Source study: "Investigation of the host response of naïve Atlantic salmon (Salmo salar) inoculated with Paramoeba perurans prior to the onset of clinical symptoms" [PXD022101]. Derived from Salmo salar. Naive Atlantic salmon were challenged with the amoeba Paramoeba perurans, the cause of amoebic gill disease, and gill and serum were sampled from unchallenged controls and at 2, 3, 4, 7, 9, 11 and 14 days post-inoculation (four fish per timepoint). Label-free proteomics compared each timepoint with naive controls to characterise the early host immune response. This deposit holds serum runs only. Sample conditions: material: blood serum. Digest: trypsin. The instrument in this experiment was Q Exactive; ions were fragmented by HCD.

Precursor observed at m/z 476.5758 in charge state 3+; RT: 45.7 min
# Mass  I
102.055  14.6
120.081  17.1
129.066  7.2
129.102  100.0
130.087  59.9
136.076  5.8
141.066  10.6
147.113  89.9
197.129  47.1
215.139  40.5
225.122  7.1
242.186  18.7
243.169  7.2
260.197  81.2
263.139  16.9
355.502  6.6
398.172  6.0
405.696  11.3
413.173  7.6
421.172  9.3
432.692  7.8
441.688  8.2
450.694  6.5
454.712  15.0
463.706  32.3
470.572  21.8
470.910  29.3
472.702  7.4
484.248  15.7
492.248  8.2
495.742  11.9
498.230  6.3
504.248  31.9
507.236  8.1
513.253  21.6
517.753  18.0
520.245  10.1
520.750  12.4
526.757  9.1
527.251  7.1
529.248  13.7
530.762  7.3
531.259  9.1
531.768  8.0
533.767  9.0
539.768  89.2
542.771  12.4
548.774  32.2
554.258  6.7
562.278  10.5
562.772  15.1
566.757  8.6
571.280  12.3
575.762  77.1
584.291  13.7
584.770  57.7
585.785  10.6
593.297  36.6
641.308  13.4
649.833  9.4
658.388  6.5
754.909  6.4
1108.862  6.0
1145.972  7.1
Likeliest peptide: ELTTNMIIVDLK + a calcium ion in place of two protons (+37.947 Da) (site open) [45%]; or ELTTNMILVDLK with a calcium ion in place of two protons (+37.947 Da); the site is not settled [45%]
Interpreted peaks (first sequence): 129.102 (y1-H2O), 147.113 (y1), 260.197 (y2), 130.087 (y1-NH3), 215.139 (a2), 593.297 (y10²⁺), 470.910 (prec-H2O³⁺+i), 470.572 (prec-H2O³⁺), 242.186 (y2-H2O), 102.055 (a1), 584.291 (y10-H2O²⁺), 542.771 (y9²⁺), 649.833 (y11²⁺), 533.767 (y9-H2O²⁺), 492.248 (y8²⁺), 413.173 (y3), 243.169 (y2-NH3), 225.122 (b2-H2O)